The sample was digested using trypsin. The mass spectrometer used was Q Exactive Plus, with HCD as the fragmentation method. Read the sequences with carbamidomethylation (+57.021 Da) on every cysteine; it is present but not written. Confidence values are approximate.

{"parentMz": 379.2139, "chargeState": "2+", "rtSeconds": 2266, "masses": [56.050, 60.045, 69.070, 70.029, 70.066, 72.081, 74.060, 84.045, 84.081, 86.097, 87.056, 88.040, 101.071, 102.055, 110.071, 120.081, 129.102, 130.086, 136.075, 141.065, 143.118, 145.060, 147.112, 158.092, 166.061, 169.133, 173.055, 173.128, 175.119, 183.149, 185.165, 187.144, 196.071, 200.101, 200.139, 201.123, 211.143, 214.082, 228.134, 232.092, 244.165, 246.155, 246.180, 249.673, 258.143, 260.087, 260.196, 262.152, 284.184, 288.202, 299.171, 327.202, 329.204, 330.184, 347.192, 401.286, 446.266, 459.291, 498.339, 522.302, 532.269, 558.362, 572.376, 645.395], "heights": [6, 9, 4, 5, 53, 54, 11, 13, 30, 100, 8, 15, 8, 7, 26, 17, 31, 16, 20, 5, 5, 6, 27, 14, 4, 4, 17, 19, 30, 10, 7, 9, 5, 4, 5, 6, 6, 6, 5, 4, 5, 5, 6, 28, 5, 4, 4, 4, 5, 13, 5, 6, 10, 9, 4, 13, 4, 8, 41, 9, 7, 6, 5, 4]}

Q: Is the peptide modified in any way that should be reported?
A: No modifications to list.

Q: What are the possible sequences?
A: DGSPILR
Posterior probability: 95%
Competing matches: nothing close

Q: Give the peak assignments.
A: immonium S (60.045), immonium P (70.066), immonium L/I (86.097), a1 (88.040), a2 (145.060), y1-17 (158.092), b2 (173.055), y1 (175.119), PI-28 internal (183.149), PI internal (211.143), a3 (232.092), y4(2+) (249.673), b3 (260.087), y5-18(2+) (284.184), y2 (288.202), y3 (401.286), y4 (498.339)

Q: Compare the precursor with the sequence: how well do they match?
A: The mass error is +0.3 ppm, as the calculated m/z is 379.2138.

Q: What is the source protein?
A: Plexin-A2 (Plxna2, P70207), residues 478 to 484.

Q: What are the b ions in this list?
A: b2 and b3.

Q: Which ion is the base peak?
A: The annotation at m/z 86.097 is immonium L/I, which stands for the immonium ion of leucine or isoleucine.